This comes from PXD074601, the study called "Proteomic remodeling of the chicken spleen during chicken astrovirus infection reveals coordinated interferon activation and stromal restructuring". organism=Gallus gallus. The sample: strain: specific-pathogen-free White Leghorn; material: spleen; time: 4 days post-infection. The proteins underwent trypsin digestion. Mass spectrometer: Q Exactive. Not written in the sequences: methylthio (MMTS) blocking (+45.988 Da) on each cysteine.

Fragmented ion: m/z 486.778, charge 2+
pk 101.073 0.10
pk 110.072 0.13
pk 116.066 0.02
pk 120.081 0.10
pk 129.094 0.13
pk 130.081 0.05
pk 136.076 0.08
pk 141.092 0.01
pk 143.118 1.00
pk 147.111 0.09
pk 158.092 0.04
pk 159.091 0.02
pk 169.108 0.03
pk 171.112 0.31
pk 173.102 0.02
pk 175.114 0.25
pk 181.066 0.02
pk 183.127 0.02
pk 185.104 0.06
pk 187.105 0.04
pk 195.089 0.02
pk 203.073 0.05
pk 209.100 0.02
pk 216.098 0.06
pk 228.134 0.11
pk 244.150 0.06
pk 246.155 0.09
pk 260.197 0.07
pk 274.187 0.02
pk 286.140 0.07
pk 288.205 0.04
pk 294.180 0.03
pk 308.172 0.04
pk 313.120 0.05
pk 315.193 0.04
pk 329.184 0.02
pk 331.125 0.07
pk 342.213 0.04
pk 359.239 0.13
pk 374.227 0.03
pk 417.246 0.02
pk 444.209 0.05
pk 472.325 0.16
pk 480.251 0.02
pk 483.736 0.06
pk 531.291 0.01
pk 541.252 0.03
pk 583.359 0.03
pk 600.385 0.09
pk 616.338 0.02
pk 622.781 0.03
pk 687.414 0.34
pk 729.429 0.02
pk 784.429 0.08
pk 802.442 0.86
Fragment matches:
143.118,a2
158.092,y1-NH3
171.112,b2
216.098,internal SQ
246.155,y2
286.140,b3
329.184,internal SQI
331.125,internal DSQ
342.213,y3-NH3
359.239,y3
444.209,internal DSQI
472.325,y4
583.359,y5-NH3
600.385,y5
687.414,y6
784.429,y7-H2O
802.442,y7
Peptide: AVDSQILAR
Chance of being right: 99%
Theoretical neutral mass: 971.5400 Da
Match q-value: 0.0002